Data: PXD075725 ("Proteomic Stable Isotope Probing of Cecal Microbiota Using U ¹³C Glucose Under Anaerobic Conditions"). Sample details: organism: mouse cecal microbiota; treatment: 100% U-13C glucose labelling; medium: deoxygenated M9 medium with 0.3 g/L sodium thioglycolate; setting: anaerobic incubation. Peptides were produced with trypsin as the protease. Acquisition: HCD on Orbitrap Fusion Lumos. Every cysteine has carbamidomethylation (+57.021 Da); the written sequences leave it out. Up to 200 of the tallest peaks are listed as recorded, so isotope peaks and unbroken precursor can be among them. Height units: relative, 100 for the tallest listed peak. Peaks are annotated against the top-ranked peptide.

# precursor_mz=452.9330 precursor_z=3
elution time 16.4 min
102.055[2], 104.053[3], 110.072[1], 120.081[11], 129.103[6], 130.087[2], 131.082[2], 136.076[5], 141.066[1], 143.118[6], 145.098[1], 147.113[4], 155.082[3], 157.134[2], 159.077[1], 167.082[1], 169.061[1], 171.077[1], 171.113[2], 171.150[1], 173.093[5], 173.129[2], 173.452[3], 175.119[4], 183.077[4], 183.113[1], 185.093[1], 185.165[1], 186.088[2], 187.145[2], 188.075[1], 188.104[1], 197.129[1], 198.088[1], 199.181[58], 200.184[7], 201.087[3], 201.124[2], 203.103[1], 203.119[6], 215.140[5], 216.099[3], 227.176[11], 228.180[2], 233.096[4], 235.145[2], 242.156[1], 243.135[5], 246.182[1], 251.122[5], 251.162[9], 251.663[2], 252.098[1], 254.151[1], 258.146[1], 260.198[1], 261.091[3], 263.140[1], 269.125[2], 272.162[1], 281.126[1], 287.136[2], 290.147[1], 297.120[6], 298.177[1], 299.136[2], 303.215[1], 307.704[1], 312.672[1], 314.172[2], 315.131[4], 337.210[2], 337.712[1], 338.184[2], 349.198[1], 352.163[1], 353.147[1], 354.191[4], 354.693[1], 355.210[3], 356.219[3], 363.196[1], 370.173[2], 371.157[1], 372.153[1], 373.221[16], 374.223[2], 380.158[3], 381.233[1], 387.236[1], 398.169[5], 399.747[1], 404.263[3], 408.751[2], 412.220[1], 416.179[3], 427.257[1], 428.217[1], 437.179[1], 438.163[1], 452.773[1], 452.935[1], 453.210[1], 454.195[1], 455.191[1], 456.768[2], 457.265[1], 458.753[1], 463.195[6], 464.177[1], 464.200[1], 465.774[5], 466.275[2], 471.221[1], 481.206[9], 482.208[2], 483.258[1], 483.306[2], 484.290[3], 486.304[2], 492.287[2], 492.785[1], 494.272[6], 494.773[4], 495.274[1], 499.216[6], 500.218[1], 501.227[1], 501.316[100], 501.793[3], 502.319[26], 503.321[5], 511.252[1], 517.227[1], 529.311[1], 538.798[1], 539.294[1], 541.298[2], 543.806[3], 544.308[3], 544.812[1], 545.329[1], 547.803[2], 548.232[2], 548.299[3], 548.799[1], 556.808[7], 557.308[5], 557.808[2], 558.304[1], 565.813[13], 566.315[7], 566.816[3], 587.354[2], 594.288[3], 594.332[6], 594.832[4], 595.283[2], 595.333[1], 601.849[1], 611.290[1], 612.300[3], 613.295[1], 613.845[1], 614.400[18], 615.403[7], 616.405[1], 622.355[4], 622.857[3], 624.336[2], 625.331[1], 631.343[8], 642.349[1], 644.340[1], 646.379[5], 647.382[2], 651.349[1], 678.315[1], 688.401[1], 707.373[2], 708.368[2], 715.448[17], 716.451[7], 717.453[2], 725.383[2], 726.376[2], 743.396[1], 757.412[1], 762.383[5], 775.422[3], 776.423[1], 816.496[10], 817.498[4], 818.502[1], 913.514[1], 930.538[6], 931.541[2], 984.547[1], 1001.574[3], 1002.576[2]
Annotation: 147.113: y1 +K, 303.215: y2 +R, 404.263: y3 +T, 501.316: y4 +P, 251.162: y4^2, 614.400: y5 +I, 307.704: y5^2, 715.448: y6 +T, 816.496: y7 +T, 408.751: y7^2, 930.538: y8 +N, 465.774: y8^2, 1001.574: y9 +A, 565.813: y10^2 +E, 622.355: y11^2 +I, 227.176: b2 +LI, 356.219: b3 +E, 427.257: b4 +A, 541.298: b5 +N, 642.349: b6 +T, 743.396: b7 +T, 129.103: y1-H2O, 130.087: y1-NH3, 387.236: y3-NH3, 483.306: y4-H2O, 484.290: y4-NH3, 242.156: y4-H2O^2, 399.747: y7-H2O^2, 913.514: y8-NH3, 456.768: y8-H2O^2, 984.547: y9-NH3, 492.287: y9-H2O^2, 556.808: y10-H2O^2, 613.845: y11-NH3^2, 624.336: b6-H2O, 725.383: b7-H2O, 726.376: b7-NH3, 199.181: a2, 452.935: precursor^3, 173.093: int. EA-CO, 183.077: int. EA-H2O, 185.093: int. TT-H2O, 186.088: int. AN, 187.145: int. TI-CO, 188.104: int. NT-CO, 197.129: int. TI-H2O, 198.088: int. NT-H2O, 201.087: int. EA, 203.103: int. TT, 215.140: int. TI, 216.099: int. NT, 243.135: int. IE, 269.125: int. ANT-H2O, 287.136: int. ANT, 297.120: int. EAN-H2O, 314.172: int. IEA, 315.131: int. EAN, 355.210: int. PTR, 416.179: int. EANT, 428.217: int. IEAN, 102.055: imm. E, 200.184: a2 M+1, 228.180: b2 M+1, 251.663: y4^2 M+1, 457.265: y8-H2O^2 M+1, 466.275: y8^2 M+1, 492.785: y9-H2O^2 M+1, 502.319: y4 M+1, 503.321: y4 M+2, 557.308: y10-H2O^2 M+1, 557.808: y10-H2O^2 M+2, 558.304: y10-H2O^2 M+3, 566.315: y10^2 M+1, 566.816: y10^2 M+2, 615.403: y5 M+1, 616.405: y5 M+2, 622.857: y11^2 M+1, 716.451: y6 M+1, 717.453: y6 M+2, 817.498: y7 M+1, 818.502: y7 M+2, 931.541: y8 M+1, 1002.576: y9 M+1
First choice: LIEANTTIPTRK, probability 0.99
PTMs: none
Calculated mass: 1355.7773 Da
Matched intensity: 63%
Cleavages seen: 11 of 11
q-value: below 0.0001
Order not fixed by the main ion series: none